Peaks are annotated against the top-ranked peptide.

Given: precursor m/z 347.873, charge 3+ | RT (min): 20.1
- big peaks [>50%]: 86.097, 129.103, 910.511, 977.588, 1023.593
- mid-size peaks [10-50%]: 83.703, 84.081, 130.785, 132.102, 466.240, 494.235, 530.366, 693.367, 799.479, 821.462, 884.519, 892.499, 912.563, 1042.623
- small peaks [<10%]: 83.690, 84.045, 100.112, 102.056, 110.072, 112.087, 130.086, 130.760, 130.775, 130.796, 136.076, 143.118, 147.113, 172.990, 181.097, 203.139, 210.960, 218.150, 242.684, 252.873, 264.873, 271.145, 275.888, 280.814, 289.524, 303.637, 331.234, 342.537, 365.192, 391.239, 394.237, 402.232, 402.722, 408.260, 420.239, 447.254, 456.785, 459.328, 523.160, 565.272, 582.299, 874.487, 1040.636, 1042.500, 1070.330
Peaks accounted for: [(132.102, "y1"), (203.139, "y2"), (331.234, "y3"), (459.328, "y4"), (530.366, "y5"), (408.260, "y7²⁺"), (912.563, "y8"), (456.785, "y8²⁺"), (420.239, "b7²⁺"), (910.511, "b8"), (365.192, "b3-H2O"), (494.235, "b4-H2O"), (565.272, "b5-H2O"), (693.367, "b6-H2O"), (821.462, "b7-H2O"), (892.499, "b8-H2O"), (102.056, "a1"), (84.045, "E-H2O immonium"), (84.081, "K-NH3 immonium"), (86.097, "L/I immonium"), (112.087, "R-NH3 immonium")]
Rank 1: EPREAKKAL
Estimated probability: 99%
PTMs: none | Theoretical neutral mass: 1040.5978 Da | Matched intensity: 47% | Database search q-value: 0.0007 | Precursor neutral mass: 1040.597 Da | Residues whose order the peaks leave open: R3-E4

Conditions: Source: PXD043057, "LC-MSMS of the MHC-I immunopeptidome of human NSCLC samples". Sample source (organism): Homo sapiens. Sample conditions: material: lung tumor tissue; clinical group: non-small cell lung carcinoma; extract: MHC class I immunoprecipitation (W6/32), eluted peptides. Measurement was carried out with no protease digestion. The measurements were made on orbitrap.